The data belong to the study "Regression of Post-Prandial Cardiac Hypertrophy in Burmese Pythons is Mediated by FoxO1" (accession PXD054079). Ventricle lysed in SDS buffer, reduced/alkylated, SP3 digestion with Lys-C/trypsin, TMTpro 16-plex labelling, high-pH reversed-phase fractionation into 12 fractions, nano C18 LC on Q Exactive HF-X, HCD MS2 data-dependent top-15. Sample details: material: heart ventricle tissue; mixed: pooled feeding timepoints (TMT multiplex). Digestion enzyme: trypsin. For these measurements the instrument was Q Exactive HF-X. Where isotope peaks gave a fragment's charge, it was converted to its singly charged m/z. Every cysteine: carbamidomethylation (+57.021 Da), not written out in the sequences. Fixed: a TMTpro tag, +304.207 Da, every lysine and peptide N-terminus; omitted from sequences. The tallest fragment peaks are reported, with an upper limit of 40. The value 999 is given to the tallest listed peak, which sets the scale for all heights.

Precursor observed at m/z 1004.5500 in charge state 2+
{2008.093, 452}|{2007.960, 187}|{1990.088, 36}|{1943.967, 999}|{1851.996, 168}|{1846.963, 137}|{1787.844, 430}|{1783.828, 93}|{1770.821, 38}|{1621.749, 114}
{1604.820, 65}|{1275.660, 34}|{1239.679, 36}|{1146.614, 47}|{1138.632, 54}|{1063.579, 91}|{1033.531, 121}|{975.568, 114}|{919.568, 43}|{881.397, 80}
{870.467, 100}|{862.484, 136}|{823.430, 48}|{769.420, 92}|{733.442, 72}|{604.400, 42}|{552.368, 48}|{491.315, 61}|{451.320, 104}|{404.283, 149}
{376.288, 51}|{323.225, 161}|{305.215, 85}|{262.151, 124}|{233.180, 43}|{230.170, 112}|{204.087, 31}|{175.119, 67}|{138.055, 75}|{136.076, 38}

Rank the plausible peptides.
  VSLEEIYTGCTK (high, 99%)

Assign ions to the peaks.
y1 451.32 | y2 552.37 | y4 769.42 | y5 870.47 | y6 1033.53 | y7 1146.61 | y8 1275.66 | y11 1604.82 | b1 404.28 | b2 491.32 | b3 604.40 | b4 733.44 | b5 862.48 | b6 975.57 | b7 1138.63 | b8 1239.68 | a1 376.29 | prec 2008.09 | immonium Y 136.08 | intact tag 305.22

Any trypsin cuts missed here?
No missed cleavages.

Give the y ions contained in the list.
y1, y2, y4, y5, y6, y7, y8 and y11.

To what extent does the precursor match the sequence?
The m/z should be 1004.5495 in theory, so the error is +0.5 ppm.

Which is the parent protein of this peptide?
DnaJ homolog subfamily B member 1 (DNAJB1, A0A9F2R0J0), residues 165 to 176.